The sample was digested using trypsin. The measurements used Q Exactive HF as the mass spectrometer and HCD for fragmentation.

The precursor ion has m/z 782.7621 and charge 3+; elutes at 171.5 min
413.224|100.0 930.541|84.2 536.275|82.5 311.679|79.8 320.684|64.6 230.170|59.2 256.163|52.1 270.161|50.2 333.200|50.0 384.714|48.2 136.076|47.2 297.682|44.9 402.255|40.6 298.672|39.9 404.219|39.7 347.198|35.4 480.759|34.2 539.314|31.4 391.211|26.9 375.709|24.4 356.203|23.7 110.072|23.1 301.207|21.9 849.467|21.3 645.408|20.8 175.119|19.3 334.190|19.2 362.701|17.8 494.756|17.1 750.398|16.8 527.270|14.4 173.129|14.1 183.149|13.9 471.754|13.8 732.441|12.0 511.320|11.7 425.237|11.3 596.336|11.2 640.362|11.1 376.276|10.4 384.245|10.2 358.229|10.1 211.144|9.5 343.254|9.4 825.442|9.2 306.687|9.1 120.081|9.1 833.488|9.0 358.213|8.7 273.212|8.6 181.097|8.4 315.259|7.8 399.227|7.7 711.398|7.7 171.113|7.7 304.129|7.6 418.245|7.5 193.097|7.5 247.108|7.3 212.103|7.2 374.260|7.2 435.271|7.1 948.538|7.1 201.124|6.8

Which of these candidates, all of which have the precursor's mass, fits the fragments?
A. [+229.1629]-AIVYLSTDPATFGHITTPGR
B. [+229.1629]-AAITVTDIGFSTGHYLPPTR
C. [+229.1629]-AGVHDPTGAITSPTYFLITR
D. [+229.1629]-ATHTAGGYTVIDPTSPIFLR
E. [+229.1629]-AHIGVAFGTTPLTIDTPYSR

Result: D, [+229.1629]-ATHTAGGYTVIDPTSPIFLR. The number of matched b and y ions is 2 for A, 2 for B, 4 for C, 18 for D and 2 for E.

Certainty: confident
Peak labels: 110.07: imm(H), 120.08: imm(F), 136.08: imm(Y), 173.13: int(TV-CO), 175.12: y1, 183.15: int(PI-CO), 201.12: int(TV), 211.14: int(PI), 230.17: intact tag, 270.16: b3^2, 273.21: a1, 301.21: b1, 311.68: b4-H2O^2, 320.68: b4^2, 347.20: b5-H2O^2, 356.20: b5^2, 358.21: y6-NH3^2, 374.26: a2, 375.71: b6-H2O^2, 384.25: b2-H2O, 384.71: b6^2, 399.23: int(TSPI), 402.26: b2, 404.22: b7-H2O^2, 413.22: b7^2, 418.25: y3-NH3, 425.24: int(VIDP), 435.27: y3, 494.76: b8^2, 511.32: a3, 536.28: b9-H2O^2, 539.31: b3, 640.36: b4, 645.41: y5, 711.40: b5, 732.44: y6, 825.44: b7, 833.49: y7, 930.54: y8